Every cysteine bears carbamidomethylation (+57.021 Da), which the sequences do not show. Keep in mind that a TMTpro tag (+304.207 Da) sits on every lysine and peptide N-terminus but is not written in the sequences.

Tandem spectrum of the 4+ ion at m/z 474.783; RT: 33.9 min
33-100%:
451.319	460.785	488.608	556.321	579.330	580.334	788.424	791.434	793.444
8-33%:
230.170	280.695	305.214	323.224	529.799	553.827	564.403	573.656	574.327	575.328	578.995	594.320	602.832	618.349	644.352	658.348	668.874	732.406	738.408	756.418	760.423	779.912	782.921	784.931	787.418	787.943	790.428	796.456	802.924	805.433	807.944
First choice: VRTEEREQIK - confident
Calculated mass: 1895.1086 Da
Explained intensity: 25%
Backbone bonds with an ion: 6 of 9
Peaks accounted for:
280.695  b2²⁺
305.214  cleaved tag
451.319  y1
529.799  b6-NH3²⁺
553.827  y6²⁺
564.403  y2
594.320  b7-NH3²⁺
602.832  b7²⁺
618.349  y7²⁺
658.348  b8-NH3²⁺
668.874  y8²⁺
738.408  y9-NH3²⁺

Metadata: The sample material stems from Homo sapiens. Protease used: trypsin. The spectra come from Orbitrap Exploris 480, and fragmentation was by HCD.